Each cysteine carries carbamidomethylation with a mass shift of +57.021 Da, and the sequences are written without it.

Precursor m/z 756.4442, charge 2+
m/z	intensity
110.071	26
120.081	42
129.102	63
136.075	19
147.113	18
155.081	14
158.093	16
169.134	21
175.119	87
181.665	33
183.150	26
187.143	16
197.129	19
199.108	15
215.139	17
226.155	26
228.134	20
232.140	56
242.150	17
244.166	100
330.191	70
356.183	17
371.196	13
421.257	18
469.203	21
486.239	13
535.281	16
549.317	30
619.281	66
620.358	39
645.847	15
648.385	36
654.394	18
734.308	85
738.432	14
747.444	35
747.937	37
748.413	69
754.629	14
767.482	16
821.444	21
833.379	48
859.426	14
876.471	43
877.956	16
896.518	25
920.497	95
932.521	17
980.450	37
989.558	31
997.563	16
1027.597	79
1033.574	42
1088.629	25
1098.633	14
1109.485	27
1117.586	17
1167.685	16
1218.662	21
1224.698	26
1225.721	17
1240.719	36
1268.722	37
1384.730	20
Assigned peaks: 147.113: y1; 244.166: y2; 654.394: b6; 767.482: b7; 896.518: b8; 997.563: b9; 1167.685: b11; 1268.722: b12; 129.102: y1-H2O; 226.155: y2-H2O; 747.444: precursor-H2O 2+; 747.937: precursor-NH3 2+
Best candidate: RVAEVVLETLGTPK
Confidence: confident
Formula: C67H118N18O21
Precursor mass error: +1.3 ppm
Matched intensity: 20%
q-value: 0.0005
Source protein: Transcriptional regulatory protein PdtaR (pdtaR, P9WGM3)
Species: Mycobacterium tuberculosis
Observed mass: 1510.874 Da
Looks chimeric with: AAMGYTGSPTIEVLQQAQFVR, charge 3, m/z 756.39; its peaks: 175.119: y1; 421.257: y3; 549.317: y4; 748.413: y6; 876.471: y7; 989.558: y8; 1088.629: y9

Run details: Sample organism: Mycobacterium tuberculosis H37Rv. Proteolysis was carried out with trypsin. Acquired on Orbitrap Eclipse.